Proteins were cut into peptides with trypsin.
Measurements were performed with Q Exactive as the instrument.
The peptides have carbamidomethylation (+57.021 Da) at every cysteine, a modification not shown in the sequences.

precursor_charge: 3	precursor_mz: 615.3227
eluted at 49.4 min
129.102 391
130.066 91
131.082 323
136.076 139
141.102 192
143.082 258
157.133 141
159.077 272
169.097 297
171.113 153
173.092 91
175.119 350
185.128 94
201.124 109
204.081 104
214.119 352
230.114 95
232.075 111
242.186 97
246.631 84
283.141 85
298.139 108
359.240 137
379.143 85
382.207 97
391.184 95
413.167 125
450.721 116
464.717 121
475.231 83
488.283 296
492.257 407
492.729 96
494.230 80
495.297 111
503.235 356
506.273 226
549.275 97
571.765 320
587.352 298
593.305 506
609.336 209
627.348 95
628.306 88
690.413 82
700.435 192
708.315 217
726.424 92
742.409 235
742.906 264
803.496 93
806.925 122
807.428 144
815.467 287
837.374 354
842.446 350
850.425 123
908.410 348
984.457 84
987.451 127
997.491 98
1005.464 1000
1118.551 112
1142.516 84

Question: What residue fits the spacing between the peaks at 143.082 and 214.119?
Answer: The gap equals 71.037 and corresponds to alanine (A), which has a residue mass of 71.037.

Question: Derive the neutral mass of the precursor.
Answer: 1842.946 Da, obtained as 3 × (m/z − 1.00728).

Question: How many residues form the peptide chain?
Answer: Peptide length = 19 residues.

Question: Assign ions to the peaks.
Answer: 136.076 immonium Y, 141.102 int PA-28, 143.082 b2, 157.133 int AL-28, 169.097 int PA, 171.113 int LG, 175.119 y1, 185.128 int AL, 214.119 b3, 246.631 y4(2+), 298.139 int PAE, 413.167 int PAED, 475.231 y4-17, 492.257 y4, 494.230 y9-18(2+), 503.235 y9(2+), 593.305 y5, 609.336 b8-18, 627.348 b8, 806.925 y16-18(2+), 807.428 y16-18(2+)+i, 837.374 y7, 842.446 y17-18(2+), 908.410 y8, 987.451 y9-18, 1005.464 y9, 1118.551 y10

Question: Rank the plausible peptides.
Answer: AAALGGSVVLPAEDTPYGR - 99%

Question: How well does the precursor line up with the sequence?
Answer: The expected m/z is 615.3231, making the error -0.7 ppm.

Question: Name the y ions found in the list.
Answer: y1, y4, y5, y7, y8, y9 and y10.